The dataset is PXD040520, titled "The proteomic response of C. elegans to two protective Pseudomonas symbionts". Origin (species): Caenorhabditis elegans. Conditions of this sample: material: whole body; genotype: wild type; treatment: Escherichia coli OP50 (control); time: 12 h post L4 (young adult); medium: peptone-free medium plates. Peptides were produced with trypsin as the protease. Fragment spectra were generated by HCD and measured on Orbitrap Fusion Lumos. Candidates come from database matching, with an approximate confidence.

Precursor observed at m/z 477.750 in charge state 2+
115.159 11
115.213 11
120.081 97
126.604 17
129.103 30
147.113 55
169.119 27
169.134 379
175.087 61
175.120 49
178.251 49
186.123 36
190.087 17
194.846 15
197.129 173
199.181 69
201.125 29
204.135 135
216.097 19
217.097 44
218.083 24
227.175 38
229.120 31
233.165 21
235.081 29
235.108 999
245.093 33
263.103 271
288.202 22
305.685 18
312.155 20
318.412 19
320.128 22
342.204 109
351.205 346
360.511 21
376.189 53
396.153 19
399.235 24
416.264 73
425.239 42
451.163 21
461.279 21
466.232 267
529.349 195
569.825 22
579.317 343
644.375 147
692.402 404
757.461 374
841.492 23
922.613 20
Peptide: DFLIDFGK [very strong]
PTMs: none
Elemental formula: C46H67N9O13
Calculated monoisotopic mass: 953.4858 Da
Explained intensity: 62%
Bonds covered: 6 of 7
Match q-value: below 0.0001
From protein: Methanethiol oxidase (semo-1, Q9XXF9)
Location: 440-447
Organism: Caenorhabditis elegans
Neutral mass: 953.485 Da
Order not shown by the fragments: D1-F2
Annotation:
120.081	imm(F)
129.103	y1-H2O
147.113	y1
186.123	y2-H2O
199.181	internal LI-CO
201.125	internal ID-CO
204.135	y2
227.175	internal LI
229.120	internal ID
235.108	a2
245.093	b2-H2O
263.103	b2
320.128	internal DFG
342.204	internal LID
351.205	y3
376.189	b3
466.232	y4
579.317	y5
692.402	y6